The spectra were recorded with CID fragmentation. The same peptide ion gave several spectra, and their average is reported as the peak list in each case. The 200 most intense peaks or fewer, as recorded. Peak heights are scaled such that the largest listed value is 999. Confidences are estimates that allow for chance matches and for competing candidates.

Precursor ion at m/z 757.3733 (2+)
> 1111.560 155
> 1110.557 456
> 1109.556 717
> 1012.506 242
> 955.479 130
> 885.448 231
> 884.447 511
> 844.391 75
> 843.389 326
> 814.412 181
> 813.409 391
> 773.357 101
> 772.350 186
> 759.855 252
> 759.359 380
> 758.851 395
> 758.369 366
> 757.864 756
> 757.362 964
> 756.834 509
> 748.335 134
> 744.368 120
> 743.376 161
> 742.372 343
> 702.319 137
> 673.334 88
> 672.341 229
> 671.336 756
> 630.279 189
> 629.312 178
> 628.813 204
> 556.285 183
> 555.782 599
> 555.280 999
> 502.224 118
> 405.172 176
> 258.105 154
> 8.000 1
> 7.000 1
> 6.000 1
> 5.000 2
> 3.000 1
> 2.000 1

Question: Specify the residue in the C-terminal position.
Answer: Arginine, symbol R.

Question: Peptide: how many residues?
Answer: It contains 17 residues.

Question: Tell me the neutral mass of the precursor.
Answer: The neutral mass is 1512.732 Da, from (m/z − 1.00728) × 2.

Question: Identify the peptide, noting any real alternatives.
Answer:
- AGEFPGAAAAPGSGTPR, almost certain, 99%

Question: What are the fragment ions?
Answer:
258.105  b3+
405.172  b4+
502.224  b5+
555.280  y13++
555.782  y13++ isotope
556.285  y13++ 2nd isotope
628.813  y14++
629.312  y14++ isotope
630.279  b7+
671.336  y7+
672.341  y7+ isotope
673.334  y7+ 2nd isotope
742.372  y8+
743.376  y8+ isotope
744.368  y8+ 2nd isotope
757.362  precursor++
757.864  precursor++ isotope
758.369  precursor++ 2nd isotope
772.350  b9+
773.357  b9+ isotope
813.409  y9+
814.412  y9+ isotope
843.389  b10+
844.391  b10+ isotope
884.447  y10+
885.448  y10+ isotope
955.479  y11+
1012.506  y12+
1109.556  y13+
1110.557  y13+ isotope
1111.560  y13+ 2nd isotope

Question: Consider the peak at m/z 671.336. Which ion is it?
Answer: That's y7+ at m/z 671.336, in other words the last 7 residues (PGSGTPR), charge 1+.

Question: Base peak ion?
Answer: m/z 555.280: y13++, the last 13 residues (PGAAAAPGSGTPR), charge 2+.